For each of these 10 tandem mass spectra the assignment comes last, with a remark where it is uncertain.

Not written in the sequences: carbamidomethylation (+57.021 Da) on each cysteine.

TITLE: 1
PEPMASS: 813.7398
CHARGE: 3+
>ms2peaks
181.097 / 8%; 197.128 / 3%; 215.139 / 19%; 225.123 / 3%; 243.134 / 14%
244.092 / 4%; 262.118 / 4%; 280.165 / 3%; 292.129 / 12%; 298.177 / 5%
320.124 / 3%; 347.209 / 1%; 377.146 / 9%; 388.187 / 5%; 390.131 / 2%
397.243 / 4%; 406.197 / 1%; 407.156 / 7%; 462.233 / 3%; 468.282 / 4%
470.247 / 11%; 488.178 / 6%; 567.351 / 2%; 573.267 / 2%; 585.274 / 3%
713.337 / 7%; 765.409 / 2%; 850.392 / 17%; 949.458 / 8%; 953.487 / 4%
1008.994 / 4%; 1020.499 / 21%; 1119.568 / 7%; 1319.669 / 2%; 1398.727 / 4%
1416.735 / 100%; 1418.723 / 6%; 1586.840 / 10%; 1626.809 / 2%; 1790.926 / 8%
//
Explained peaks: 470.25: y4, 585.27: y5, 713.34: y6, 850.39: y7, 949.46: y8, 1020.50: y9, 1119.57: y10, 1319.67: y12, 1416.74: y13, 765.41: y14(2+), 1586.84: y15, 1790.93: y17, 953.49: y18(2+), 243.13: b2, 406.20: b3, 1398.73: y13-H2O, 1008.99: y19-NH3(2+), 225.12: b2-H2O, 388.19: b3-H2O, 215.14: a2, 244.09: internal-QD, 262.12: internal-GFG, 280.17: internal-IPS-H2O, 292.13: internal-YQ, 298.18: internal-IPS, 320.12: internal-DGF, 377.15: internal-DGFG, 397.24: internal-PSLV, 407.16: internal-YQD, 468.28: internal-PSLVA, 567.35: internal-PSLVAV
Sequence: ELYQDGFGIPSLVAVHQDHTGR
Chance of being right: 99%
Mods: none; Organism: Nitrososphaera viennensis; Precursor neutral mass: 2438.198 Da

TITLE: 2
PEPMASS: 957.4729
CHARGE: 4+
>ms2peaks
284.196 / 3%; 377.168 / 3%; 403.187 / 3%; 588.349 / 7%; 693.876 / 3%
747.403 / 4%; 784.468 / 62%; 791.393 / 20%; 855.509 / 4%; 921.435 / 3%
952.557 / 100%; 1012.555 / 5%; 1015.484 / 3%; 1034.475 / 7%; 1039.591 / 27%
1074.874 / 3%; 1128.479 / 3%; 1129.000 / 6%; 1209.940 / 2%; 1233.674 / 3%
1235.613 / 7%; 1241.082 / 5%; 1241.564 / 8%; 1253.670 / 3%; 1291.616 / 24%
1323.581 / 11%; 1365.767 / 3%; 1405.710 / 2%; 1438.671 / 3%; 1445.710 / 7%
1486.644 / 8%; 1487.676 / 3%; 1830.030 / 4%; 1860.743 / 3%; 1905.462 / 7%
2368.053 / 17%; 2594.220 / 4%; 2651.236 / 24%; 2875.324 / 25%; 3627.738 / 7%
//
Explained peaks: 588.35: y6, 784.47: y8, 855.51: y9, 952.56: y10, 1039.59: y11, 1233.67: y13, 1830.03: y18, 1012.56: y20(2+), 403.19: b4, 1323.58: b12, 1486.64: b13, 2368.05: b20, 1241.08: b21(2+), 2594.22: b22, 2651.24: b23, 2875.32: b25, 284.20: internal-ILG
Sequence: SLSDVDGNRYTDYWMGHWALILGHSPAPVASALAR
Chance of being right: 90%
Mods: none; Organism: Nitrososphaera viennensis; Precursor neutral mass: 3825.862 Da

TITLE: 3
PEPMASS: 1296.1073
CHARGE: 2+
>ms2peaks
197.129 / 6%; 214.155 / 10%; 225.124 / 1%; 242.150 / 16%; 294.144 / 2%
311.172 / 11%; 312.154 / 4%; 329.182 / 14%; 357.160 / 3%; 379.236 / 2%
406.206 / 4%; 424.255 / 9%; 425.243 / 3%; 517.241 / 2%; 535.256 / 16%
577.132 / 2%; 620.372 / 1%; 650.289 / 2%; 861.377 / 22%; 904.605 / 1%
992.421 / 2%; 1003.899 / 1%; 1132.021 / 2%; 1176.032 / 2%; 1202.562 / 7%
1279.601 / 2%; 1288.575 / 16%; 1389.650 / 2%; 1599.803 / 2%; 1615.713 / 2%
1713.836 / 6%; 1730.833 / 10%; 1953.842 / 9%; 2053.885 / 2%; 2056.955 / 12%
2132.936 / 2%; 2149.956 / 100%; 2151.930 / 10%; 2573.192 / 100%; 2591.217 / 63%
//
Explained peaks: 535.26: y4, 650.29: y5, 861.38: y7, 992.42: y8, 1202.56: y10, 1953.84: y16, 2149.96: y18, 1132.02: y19(2+), 242.15: b2, 329.18: b3, 1389.65: b12, 1599.80: b14, 1730.83: b15, 2056.96: b18, 517.24: y4-H2O, 2132.94: y18-NH3, 225.12: b2-NH3, 311.17: b3-H2O, 312.15: b3-NH3, 424.26: b4-H2O, 425.24: b4-NH3, 620.37: b6-H2O, 214.16: a2, 2591.22: p, 197.13: internal-PV, 357.16: internal-PVC
Sequence: QLSLPVCTSCSRPIMPNDECVK
Chance of being right: 90%
Mods: only the fixed ones; Organism: Nitrososphaera viennensis; Precursor neutral mass: 2590.200 Da

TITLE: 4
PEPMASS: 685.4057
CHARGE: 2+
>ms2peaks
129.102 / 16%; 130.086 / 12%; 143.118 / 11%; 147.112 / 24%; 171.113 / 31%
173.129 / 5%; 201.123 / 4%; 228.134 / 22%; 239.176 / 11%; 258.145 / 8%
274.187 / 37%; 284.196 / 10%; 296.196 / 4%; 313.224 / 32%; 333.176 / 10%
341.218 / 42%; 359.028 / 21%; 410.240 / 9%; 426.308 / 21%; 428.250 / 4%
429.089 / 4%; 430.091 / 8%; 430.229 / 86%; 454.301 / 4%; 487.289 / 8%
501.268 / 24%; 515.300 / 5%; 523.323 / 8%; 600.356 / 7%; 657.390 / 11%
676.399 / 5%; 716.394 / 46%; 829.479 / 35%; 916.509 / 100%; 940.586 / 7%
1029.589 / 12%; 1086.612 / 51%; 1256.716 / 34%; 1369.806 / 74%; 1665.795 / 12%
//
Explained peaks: 147.11: y1, 333.18: y3, 430.23: y4, 501.27: y5, 716.39: y7, 829.48: y8, 916.51: y9, 1029.59: y10, 515.30: y10(2+), 1086.61: y11, 600.36: y12(2+), 1256.72: y13, 171.11: b2, 284.20: b3, 341.22: b4, 454.30: b5, 940.59: b10, 129.10: y1-H2O, 130.09: y1-NH3, 258.15: y2-H2O, 523.32: b6-H2O, 143.12: a2, 313.22: a4, 426.31: a5, 676.40: p-H2O(2+), 1369.81: p, 173.13: internal-LS-CO, 201.12: internal-LS, 228.13: internal-GLG
Sequence: IGLGLSLSKAPGEK
Chance of being right: 99%
Mods: none; Organism: Nitrososphaera viennensis; Precursor neutral mass: 1368.797 Da

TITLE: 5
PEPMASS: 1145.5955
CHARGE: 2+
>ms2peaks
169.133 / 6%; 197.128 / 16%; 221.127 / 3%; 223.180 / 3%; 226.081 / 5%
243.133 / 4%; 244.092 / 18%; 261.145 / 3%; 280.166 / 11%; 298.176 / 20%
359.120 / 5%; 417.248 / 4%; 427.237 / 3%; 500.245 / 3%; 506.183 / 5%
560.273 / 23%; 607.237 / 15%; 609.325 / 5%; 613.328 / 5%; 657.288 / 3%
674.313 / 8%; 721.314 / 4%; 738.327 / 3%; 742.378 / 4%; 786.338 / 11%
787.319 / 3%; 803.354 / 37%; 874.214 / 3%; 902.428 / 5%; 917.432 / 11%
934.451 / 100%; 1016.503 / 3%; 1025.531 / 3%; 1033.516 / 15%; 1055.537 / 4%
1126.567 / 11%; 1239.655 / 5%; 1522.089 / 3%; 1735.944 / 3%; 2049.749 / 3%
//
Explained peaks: 261.15: y2, 738.33: y6, 934.45: y8, 1033.52: y9, 500.25: b6, 613.33: b7, 742.38: b8, 243.13: y2-H2O, 917.43: y8-NH3, 1016.50: y9-NH3, 1025.53: b11-H2O, 1126.57: b12-H2O, 1239.66: b13-H2O, 169.13: internal-VP-CO, 197.13: internal-VP, 226.08: internal-NE-H2O, 244.09: internal-NE, 280.17: internal-PVT-H2O, 298.18: internal-PVT, 359.12: internal-DNE, 560.27: internal-PVTFD, 674.31: internal-PVTFDN
Sequence: AAGTAQIESTLTLVPVTFDNEI
Chance of being right: 90%
Mods: none; Organism: Nitrososphaera viennensis; Precursor neutral mass: 2289.176 Da

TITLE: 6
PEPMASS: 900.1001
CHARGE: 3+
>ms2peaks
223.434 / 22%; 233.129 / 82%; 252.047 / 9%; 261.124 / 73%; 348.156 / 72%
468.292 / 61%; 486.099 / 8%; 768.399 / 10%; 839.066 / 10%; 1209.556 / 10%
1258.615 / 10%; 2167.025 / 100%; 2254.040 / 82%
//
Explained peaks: 468.29: y4, 768.40: y7, 2167.03: y19, 2254.04: y20, 1258.62: b11, 233.13: internal-PY-CO, 261.12: internal-PY, 348.16: internal-PYS
Sequence: LAPYSPESYLHNRTGEDNADAHLK
Chance of being right: 60%
Precursor neutral mass: 2697.278 Da

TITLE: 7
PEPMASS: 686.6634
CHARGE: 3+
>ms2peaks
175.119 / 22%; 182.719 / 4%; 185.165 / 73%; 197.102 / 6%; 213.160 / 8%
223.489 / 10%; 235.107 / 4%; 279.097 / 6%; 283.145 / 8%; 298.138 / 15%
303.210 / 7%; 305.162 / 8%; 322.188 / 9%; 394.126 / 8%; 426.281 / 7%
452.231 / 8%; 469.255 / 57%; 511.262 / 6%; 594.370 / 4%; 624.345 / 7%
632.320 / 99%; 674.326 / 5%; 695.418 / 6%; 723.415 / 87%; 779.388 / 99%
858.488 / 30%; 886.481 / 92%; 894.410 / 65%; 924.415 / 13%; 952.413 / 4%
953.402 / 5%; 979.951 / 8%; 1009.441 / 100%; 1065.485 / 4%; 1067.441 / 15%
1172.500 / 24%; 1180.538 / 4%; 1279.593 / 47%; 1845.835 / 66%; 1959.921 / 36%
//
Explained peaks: 175.12: y1, 322.19: y2, 469.26: y3, 632.32: y4, 779.39: y5, 894.41: y6, 1009.44: y7, 1172.50: y8, 1845.84: y14, 979.95: y15(2+), 213.16: b2, 426.28: b4, 594.37: b6, 723.42: b7, 886.48: b8, 1279.59: b11, 305.16: y2-NH3, 452.23: y3-NH3, 185.17: a2, 695.42: a7, 858.49: a8, 279.10: internal-YD, 298.14: internal-PAE, 394.13: internal-YDD
Sequence: VLGRPAEYYDDFYFFR
Chance of being right: 99%
Mods: none; Organism: Nitrososphaera viennensis; Precursor neutral mass: 2056.968 Da

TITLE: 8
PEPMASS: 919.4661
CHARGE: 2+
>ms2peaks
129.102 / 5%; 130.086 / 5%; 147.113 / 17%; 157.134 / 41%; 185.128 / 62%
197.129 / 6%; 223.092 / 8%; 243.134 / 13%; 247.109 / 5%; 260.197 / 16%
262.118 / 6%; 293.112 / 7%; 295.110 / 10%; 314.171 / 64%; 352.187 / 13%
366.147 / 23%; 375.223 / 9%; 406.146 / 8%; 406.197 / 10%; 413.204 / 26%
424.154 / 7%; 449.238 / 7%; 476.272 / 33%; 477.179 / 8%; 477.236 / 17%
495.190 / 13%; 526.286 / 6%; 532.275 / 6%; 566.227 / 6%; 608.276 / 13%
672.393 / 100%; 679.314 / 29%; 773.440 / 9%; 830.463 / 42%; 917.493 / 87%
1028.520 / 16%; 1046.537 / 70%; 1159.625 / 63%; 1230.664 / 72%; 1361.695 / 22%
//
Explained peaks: 147.11: y1, 260.20: y2, 375.22: y3, 476.27: y4, 672.39: y6, 773.44: y7, 830.46: y8, 917.49: y9, 1046.54: y10, 1159.63: y11, 1230.66: y12, 1361.70: y13, 185.13: b2, 314.17: b3, 477.24: b4, 608.28: b5, 679.31: b6, 129.10: y1-H2O, 130.09: y1-NH3, 1028.52: y10-H2O, 157.13: a2, 449.24: a4, 197.13: internal-PV, 243.13: internal-LE, 293.11: internal-EY, 295.11: internal-YM, 366.15: internal-YMA, 406.15: internal-EYM-H2O, 406.20: internal-LEY, 413.20: internal-PVTD, 424.15: internal-EYM, 495.19: internal-EYMA, 526.29: internal-PVTDI
Sequence: ALEYMALESGTPVTDIK
Chance of being right: 99%
Mods: none; Organism: Nitrososphaera viennensis; Precursor neutral mass: 1836.918 Da

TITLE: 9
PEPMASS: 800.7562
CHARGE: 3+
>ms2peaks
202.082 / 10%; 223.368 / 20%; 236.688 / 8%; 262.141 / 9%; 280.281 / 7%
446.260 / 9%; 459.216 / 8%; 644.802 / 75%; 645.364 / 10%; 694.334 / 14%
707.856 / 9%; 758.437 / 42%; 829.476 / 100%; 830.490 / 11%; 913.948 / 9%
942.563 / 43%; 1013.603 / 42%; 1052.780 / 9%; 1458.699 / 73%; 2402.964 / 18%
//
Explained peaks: 262.14: y2, 446.26: y4, 645.36: y6, 758.44: y7, 829.48: y8, 942.56: y9, 1013.60: y10, 202.08: b2, 644.80: b12(2+), 694.33: b13(2+), 1458.70: b14
Sequence: SNDGIVHHLAEDVAIALAQAIDK
Chance of being right: 90%
Mods: none; Organism: Nitrososphaera viennensis; Precursor neutral mass: 2399.247 Da

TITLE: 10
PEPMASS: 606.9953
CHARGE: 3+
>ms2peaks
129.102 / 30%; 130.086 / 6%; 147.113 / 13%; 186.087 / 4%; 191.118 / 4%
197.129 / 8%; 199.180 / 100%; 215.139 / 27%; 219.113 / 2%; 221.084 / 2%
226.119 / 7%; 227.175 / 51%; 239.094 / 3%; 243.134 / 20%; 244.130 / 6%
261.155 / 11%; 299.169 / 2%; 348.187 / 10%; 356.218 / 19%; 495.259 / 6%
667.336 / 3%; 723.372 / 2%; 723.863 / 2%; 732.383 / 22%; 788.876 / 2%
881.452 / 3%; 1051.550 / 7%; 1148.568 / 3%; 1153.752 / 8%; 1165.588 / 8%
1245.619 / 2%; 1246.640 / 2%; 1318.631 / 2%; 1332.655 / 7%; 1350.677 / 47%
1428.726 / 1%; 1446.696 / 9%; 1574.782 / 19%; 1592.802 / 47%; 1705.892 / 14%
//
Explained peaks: 147.11: y1, 261.16: y2, 348.19: y3, 495.26: y4, 881.45: y7, 1051.55: y9, 1165.59: y10, 1350.68: y12, 732.38: y13(2+), 1592.80: y14, 1705.89: y15, 227.18: b2, 356.22: b3, 129.10: y1-H2O, 130.09: y1-NH3, 244.13: y2-NH3, 1148.57: y10-NH3, 1332.66: y12-H2O, 723.37: y13-H2O(2+), 1574.78: y14-H2O, 199.18: a2, 186.09: internal-GQ, 215.14: internal-LE-CO, 243.13: internal-LE, 299.17: internal-IGQ
Sequence: ILEIGQNGIRTEFSNK
Chance of being right: 99%
Mods: none; Organism: Nitrososphaera viennensis; Precursor neutral mass: 1817.964 Da

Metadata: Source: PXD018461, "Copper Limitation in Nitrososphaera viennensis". The analysed material came from Nitrososphaera viennensis EN76. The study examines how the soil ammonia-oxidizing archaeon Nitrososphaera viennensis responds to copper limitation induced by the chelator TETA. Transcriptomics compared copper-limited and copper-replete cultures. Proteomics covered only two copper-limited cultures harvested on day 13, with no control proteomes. The proteins had been digested by trypsin. Mass spectrometer used: Q Exactive Plus. Fragments with a clear isotope pattern were recalculated as singly charged ions.